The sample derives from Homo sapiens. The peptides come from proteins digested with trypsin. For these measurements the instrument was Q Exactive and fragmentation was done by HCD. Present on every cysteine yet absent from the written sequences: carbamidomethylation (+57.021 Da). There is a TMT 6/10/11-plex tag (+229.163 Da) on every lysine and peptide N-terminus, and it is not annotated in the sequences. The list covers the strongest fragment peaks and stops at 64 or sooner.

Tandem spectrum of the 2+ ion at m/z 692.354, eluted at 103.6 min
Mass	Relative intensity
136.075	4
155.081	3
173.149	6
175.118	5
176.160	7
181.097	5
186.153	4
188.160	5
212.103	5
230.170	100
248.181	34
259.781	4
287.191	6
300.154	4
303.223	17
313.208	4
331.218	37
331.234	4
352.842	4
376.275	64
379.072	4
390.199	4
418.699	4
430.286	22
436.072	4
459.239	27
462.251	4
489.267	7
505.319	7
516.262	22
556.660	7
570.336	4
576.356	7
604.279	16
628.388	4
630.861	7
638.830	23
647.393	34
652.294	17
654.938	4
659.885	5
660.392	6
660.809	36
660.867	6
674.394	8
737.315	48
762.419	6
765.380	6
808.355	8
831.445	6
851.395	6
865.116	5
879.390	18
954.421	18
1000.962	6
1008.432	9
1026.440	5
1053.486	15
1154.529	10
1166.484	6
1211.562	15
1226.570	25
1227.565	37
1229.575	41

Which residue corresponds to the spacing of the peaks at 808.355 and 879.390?
The gap equals 71.035 and corresponds to alanine (A), which has a residue mass of 71.037.

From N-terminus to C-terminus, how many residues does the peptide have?
Peptide length = 8 residues.

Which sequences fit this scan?
1. CEAM[Oxidation]AAEK - 0.99

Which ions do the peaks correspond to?
376.275	y1
505.319	y2
576.356	y3
647.393	y4
390.199	b1
737.315	b4
808.355	b5
879.390	b6
1008.432	b7
851.395	a6
230.170	whole tag

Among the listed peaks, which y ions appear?
y1, y2, y3 and y4.